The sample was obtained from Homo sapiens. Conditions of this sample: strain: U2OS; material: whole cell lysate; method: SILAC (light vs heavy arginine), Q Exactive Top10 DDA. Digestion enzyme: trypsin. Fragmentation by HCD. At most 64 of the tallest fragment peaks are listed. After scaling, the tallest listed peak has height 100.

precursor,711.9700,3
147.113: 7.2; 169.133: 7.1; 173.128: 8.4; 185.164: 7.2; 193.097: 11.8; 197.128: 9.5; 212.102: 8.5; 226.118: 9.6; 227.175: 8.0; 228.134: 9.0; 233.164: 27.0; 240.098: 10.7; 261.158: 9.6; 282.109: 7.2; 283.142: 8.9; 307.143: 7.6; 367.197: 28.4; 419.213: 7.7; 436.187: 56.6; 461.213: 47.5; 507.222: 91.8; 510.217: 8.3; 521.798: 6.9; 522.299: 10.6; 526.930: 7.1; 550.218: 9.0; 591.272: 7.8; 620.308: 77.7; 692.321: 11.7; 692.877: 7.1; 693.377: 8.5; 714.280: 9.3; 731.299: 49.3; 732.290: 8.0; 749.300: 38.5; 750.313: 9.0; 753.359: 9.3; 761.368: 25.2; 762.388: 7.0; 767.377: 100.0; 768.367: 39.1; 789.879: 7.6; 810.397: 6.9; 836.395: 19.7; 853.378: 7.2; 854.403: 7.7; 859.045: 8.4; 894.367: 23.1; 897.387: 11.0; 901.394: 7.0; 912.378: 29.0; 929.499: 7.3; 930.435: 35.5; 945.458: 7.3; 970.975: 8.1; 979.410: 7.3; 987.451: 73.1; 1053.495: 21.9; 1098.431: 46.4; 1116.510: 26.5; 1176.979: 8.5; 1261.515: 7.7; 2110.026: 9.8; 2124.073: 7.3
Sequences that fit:
#1 [Acetyl]-M[Oxidation]QFESSSYEGYFLAC[Carbamidomethyl]EK (90%)
Modifications: acetylation on the N-terminus, oxidation on M1 and carbamidomethylation on C15
Theoretical neutral mass: 2132.8707 Da
Error: +8.2 ppm
Protein: Interleukin-18 (IL18, Q14116)
Location: 149-165
Marked peaks: 147.113 = y1 | 436.187 = y3 | 507.222 = y4 | 620.308 = y5 | 767.377 = y6 | 930.435 = y7 | 987.451 = y8 | 1116.510 = y9